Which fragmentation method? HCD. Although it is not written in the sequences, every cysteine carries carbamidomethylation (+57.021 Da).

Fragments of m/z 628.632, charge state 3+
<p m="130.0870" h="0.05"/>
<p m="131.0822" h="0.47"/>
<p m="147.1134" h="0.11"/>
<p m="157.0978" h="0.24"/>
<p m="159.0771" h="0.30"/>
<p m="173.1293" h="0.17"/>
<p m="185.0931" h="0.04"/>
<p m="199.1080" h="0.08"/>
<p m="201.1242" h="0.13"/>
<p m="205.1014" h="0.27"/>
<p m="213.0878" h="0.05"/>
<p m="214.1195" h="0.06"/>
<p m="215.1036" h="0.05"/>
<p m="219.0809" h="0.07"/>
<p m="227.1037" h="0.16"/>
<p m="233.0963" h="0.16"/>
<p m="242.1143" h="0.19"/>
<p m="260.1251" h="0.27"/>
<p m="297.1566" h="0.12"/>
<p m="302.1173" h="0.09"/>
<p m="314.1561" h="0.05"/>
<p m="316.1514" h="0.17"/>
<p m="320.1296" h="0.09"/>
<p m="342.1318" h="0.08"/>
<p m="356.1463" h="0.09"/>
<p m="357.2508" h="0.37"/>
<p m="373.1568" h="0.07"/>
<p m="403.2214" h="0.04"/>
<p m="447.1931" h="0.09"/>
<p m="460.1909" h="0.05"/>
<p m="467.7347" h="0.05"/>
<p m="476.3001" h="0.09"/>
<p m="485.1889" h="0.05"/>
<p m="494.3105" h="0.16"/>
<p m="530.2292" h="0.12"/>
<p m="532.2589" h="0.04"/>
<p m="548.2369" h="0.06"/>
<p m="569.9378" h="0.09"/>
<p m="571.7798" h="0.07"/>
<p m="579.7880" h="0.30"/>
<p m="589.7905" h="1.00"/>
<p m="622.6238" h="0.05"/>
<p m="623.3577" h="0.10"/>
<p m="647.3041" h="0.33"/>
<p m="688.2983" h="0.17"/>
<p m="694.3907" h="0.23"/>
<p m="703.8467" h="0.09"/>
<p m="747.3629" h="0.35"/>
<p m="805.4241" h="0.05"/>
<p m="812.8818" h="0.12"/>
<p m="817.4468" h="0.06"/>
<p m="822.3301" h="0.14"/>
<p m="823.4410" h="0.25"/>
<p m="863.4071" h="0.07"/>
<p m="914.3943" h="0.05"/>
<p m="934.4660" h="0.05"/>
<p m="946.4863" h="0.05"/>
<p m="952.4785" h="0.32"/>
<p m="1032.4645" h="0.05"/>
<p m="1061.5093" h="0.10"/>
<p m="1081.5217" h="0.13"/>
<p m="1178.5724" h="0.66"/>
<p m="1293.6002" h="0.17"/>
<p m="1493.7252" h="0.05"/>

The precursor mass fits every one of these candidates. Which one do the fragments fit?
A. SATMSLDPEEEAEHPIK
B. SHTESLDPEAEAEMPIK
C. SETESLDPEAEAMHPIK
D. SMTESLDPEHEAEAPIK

Option A. Number of matched b and y ions: 19 for A, 2 for B, 3 for C and 4 for D.

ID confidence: 99%
Fragment matches: 147.1134 -> y1, 357.2508 -> y3, 494.3105 -> y4, 623.3577 -> y5, 694.3907 -> y6, 823.4410 -> y7, 952.4785 -> y8, 1081.5217 -> y9, 1178.5724 -> y10, 589.7905 -> y10 2+, 1293.6002 -> y11, 647.3041 -> y11 2+, 703.8467 -> y12 2+, 1493.7252 -> y13, 747.3629 -> y13 2+, 812.8818 -> y14 2+, 863.4071 -> y15 2+, 159.0771 -> b2, 260.1251 -> b3, 130.0870 -> y1-NH3, 476.3001 -> y4-H2O, 805.4241 -> y7-H2O, 934.4660 -> y8-H2O, 467.7347 -> y8-H2O 2+, 532.2589 -> y9-H2O 2+, 242.1143 -> b3-H2O, 373.1568 -> b4-H2O, 460.1909 -> b5-H2O, 688.2983 -> b7-H2O, 914.3943 -> b9-H2O, 131.0822 -> a2, 622.6238 -> p-H2O 3+, 173.1293 -> int. SL-CO, 185.0931 -> int. DP-CO, 199.1080 -> int. PE-CO, 201.1242 -> int. SL, 205.1014 -> int. TM-CO, 213.0878 -> int. DP, 219.0809 -> int. MS, 227.1037 -> int. PE, 233.0963 -> int. TM, 302.1173 -> int. TMS-H2O, 316.1514 -> int. SLD, 320.1296 -> int. TMS, 342.1318 -> int. DPE, 356.1463 -> int. PEE, 447.1931 -> int. MSLD, 485.1889 -> int. PEEE